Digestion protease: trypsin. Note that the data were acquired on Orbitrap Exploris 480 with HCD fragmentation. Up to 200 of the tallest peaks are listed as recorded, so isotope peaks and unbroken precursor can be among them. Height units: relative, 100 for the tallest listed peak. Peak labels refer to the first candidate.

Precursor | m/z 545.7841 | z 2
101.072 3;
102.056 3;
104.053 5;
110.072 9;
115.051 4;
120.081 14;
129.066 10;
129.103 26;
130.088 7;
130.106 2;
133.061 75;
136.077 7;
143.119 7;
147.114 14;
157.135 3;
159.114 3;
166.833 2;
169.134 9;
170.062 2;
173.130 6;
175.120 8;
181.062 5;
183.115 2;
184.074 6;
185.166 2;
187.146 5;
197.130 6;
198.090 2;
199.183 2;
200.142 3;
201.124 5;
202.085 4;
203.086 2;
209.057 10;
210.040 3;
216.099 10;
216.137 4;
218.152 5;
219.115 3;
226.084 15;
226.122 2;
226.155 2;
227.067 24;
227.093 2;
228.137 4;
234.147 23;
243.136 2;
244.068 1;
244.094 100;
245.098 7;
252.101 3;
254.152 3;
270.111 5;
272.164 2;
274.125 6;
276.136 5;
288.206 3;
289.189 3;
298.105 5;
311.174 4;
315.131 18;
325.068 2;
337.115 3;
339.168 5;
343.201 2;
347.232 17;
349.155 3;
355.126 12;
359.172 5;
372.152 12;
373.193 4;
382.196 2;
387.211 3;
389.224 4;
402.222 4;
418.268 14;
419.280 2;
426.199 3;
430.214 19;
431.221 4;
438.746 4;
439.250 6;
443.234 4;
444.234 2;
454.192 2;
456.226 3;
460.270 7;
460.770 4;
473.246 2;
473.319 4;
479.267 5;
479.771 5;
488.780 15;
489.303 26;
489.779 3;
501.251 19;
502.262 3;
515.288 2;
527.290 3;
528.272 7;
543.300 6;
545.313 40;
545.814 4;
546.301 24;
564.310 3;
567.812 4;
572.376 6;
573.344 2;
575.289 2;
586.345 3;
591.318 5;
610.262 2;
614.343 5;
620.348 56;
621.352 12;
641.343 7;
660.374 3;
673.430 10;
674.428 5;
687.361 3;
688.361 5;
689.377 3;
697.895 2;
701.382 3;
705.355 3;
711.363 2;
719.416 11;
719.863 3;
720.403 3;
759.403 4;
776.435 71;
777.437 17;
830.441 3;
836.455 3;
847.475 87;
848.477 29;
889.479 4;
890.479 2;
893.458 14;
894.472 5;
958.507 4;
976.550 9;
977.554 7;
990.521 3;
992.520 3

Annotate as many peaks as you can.
y1 147.114 | y2 234.147 | y3 347.232 | y4 418.268 | y5 489.303 | y6 620.348 | y7 719.416 | y8 776.435 | y9 847.475 | b2 244.094 | b3 315.131 | b4 372.152 | y1-H2O 129.103 | y1-NH3 130.088 | y2-H2O 216.137 | y8-NH3 759.403 | y9-NH3 830.441 | y10-NH3 958.507 | y10-H2O++ 479.267 | b2-H2O 226.084 | b2-NH3 227.067 | b3-NH3 298.105 | b4-NH3 355.126 | b5-NH3 454.192 | a2 216.099 | internal-AG 129.066 | internal-IS-CO 173.130 | internal-IS-H2O 183.115 | internal-IS 201.124 | internal-MA 203.086 | internal-AGV 228.137 | internal-AIS-H2O 254.152 | internal-AIS 272.164 | internal-MAA 274.125 | internal-AAIS 343.201 | internal-VMAA 373.193 | internal-MAAI 387.211 | imm. Q 101.072 | imm. M 104.053 | y1-H2O iso1 130.106 | b2 iso1 245.098 | y10-H2O++ iso1 479.771 | y6 iso1 621.352 | y8 iso1 777.437 | y9 iso1 848.477

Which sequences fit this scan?
DQAGVMAAISK
ID confidence: 0.99
Could also be: none found

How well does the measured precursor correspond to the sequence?
m/z (calc) = 545.7817; error = +4.4 ppm.